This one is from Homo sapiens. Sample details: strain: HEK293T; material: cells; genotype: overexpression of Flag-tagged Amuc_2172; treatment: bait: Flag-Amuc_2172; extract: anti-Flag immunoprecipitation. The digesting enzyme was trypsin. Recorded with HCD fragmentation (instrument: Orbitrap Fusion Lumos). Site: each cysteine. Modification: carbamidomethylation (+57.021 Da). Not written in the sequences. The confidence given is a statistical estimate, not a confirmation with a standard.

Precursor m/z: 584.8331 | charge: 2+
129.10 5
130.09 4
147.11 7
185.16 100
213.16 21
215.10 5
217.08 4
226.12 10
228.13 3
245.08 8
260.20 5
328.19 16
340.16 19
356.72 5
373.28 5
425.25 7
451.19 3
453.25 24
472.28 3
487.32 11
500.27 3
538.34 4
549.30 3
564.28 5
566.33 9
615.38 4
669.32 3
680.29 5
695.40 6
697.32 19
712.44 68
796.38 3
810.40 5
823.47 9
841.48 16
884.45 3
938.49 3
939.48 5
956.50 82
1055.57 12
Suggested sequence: EDLVPGANILK
P(correct): 0.60
Also possible: EDLPVGANILK, probability 0.15
What each peak is (top candidate):
129.10 5 y1-18
130.09 4 y1-17
147.11 7 y1
185.16 100 ?
213.16 21 ?
215.10 5 ?
217.08 4 a2
226.12 10 PGA internal
228.13 3 ?
245.08 8 b2
260.20 5 y2
328.19 16 DLV internal
340.16 19 PGAN internal
356.72 5 y7^2
373.28 5 y3
425.25 7 ?
451.19 3 ?
453.25 24 PGANI internal
472.28 3 ?
487.32 11 y4
500.27 3 ?
538.34 4 ?
549.30 3 ?
564.28 5 ?
566.33 9 PGANIL internal
615.38 4 y6
669.32 3 ?
680.29 5 ?
695.40 6 y7-17
697.32 19 ?
712.44 68 y7
796.38 3 b8
810.40 5 ?
823.47 9 ?
841.48 16 ?
884.45 3 ?
938.49 3 ?
939.48 5 ?
956.50 82 ?
1055.57 12 ?